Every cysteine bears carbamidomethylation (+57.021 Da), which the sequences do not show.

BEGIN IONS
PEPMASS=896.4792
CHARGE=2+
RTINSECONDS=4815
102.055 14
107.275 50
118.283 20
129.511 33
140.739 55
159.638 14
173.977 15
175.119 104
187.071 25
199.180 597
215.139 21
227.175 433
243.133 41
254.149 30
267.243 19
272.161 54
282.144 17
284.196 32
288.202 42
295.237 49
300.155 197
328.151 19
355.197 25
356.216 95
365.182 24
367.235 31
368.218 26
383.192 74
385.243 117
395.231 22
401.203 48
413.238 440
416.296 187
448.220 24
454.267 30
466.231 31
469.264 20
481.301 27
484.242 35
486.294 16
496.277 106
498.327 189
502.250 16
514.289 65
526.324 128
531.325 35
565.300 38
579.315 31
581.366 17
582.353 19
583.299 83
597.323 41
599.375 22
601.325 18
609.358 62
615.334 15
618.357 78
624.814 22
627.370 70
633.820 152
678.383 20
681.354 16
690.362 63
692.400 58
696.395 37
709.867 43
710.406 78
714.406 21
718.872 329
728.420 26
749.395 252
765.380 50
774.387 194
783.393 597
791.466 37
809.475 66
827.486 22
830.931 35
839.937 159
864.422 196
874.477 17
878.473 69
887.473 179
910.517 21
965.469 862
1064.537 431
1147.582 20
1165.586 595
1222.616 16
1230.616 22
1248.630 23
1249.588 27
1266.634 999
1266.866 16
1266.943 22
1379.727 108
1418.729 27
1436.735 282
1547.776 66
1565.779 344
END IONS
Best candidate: IIEGLTTVTDMSDKLR - 99%
Chemical formula: C76H134N20O27S
Calculated monoisotopic mass: 1790.9448 Da
Precursor mass error: -0.5 ppm
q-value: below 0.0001
Order not fixed by the main ion series: none
Fragment assignments: y11 1266.634; y8 965.469; a2 199.180; y14(2+) 783.393; y10 1165.586; b4 413.238; b2 227.175; y9 1064.537; y14 1565.779; y13(2+) 718.872; y13 1436.735; y6 749.395; internal-IEG 300.155; y7 864.422; y14-18(2+) 774.387; a5 498.327; y3 416.296; p-18(2+) 887.473; y15(2+) 839.937; y11(2+) 633.820; b5 526.324; a4 385.243; y12 1379.727; y1 175.119; b3 356.216; y10(2+) 583.299; b7-18 710.406; y5 618.357; b6 627.370; b8-18 809.475; y14-18 1547.776; y12(2+) 690.362; b6-18 609.358; internal-GLT 272.161; internal-EGLT 401.203; y13-18(2+) 709.867; y2 288.202; internal-IE 243.133; y15-18(2+) 830.931; y4 531.325; internal-GLT-18 254.149; y13-18 1418.729; b7 728.420; internal-EG 187.071; y11-18 1248.630; a6 599.375; b4-18 395.231; b8 827.486; y11-18(2+) 624.814; b9-18 910.517; internal-LT 215.139; y10-18 1147.582; y5-17 601.325; internal-IEG-18 282.144; y12-18(2+) 681.354; immonium E 102.055

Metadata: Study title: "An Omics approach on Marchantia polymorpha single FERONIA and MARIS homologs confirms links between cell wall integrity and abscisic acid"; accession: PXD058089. The sample derives from Marchantia polymorpha. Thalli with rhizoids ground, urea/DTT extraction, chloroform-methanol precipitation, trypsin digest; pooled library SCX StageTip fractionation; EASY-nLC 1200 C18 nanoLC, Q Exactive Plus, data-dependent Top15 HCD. Sample conditions: run type: fraction series; material: thallus with rhizoids; pooled conditions: Tak-1, Tak-2, Mpfer-1, Mpmri-1; extract: strong cation exchange fractionation; fraction: SCX fraction 8. The enzyme used for digestion was trypsin. Data were collected with HCD fragmentation on Q Exactive Plus.